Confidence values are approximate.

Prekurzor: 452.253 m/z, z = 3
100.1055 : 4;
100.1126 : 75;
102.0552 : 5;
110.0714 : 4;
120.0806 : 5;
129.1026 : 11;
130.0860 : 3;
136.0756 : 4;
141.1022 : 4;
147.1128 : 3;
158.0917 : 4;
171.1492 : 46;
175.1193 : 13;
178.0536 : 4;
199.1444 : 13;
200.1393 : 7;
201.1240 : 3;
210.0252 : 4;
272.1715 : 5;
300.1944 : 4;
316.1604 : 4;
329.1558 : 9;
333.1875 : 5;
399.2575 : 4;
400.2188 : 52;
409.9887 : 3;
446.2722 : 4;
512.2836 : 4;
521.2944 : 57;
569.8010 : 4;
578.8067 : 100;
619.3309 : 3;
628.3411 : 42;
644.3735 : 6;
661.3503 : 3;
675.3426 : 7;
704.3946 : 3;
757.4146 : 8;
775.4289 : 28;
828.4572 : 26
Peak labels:
| m/z | ion |
|---|---|
| 175.1193 | y1 |
| 333.1875 | y3 |
| 446.2722 | y4 |
| 644.3735 | y6 |
| 828.4572 | y8 |
| 521.2944 | y10++ |
| 578.8067 | y11++ |
| 628.3411 | y12++ |
| 199.1444 | b2 |
| 158.0917 | y1-NH3 |
| 316.1604 | y3-NH3 |
| 512.2836 | y10-H2O++ |
| 569.8010 | y11-H2O++ |
| 619.3309 | y12-H2O++ |
| 171.1492 | a2 |
| 329.1558 | int. DGR |
Suggested sequence: VVDGRPSPTLGTR
Estimated confidence: firm
Formula: C57H99N19O19 | Explained intensity: 57% | Bonds covered: 8 of 12 | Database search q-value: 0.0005 | Neutral mass: 1353.737 Da | Order not fixed by the main ion series: G4-R5, P6-S7, P8-T9, G11-T12

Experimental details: Enzyme used for proteolysis: trypsin.